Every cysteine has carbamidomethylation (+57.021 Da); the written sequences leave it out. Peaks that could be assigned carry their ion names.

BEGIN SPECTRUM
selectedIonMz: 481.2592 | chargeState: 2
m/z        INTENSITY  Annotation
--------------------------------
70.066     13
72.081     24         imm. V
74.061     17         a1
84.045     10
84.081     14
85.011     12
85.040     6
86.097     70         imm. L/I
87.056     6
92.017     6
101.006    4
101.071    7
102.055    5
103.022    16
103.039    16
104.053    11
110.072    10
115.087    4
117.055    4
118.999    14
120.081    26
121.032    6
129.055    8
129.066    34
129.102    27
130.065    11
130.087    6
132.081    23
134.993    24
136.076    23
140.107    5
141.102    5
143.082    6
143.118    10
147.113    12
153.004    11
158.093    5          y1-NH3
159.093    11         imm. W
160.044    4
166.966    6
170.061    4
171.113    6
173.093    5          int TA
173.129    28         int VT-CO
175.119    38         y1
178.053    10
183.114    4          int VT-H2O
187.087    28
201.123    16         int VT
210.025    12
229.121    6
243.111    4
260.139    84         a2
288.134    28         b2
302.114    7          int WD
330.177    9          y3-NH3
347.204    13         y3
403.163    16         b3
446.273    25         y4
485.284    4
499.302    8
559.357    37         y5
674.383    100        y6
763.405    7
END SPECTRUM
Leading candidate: TWDLVTAR - 0.99
PTMs: none
Elemental formula: C43H68N12O13
Theoretical neutral mass: 960.5029 Da
Precursor mass error: +1.0 ppm
Intensity explained: 52%
Species: Saccharomyces cerevisiae
Observed mass: 960.504 Da
Residues whose order the peaks leave open: T1-W2, T6-A7

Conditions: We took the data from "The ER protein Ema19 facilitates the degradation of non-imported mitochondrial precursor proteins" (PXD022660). Species listed for the study: Chlamydomonas reinhardtii and Saccharomyces cerevisiae. Yeast grown in full glucose medium, glass-bead lysis, GFP-Trap pull-down, on-bead trypsin digest, C18 stage tips; 30 cm C18 column, 90 min gradient, Q Exactive HF, data-dependent top15 HCD. Conditions of this sample: material: cell lysate; medium: full medium with 2% glucose; extract: GFP-Trap co-immunoprecipitation, on-bead tryptic digest. The digesting enzyme was trypsin. Spectrometer: Q Exactive HF. Peaks come from MaxQuant's processed lists, in which most multiply charged fragments are given as 1+.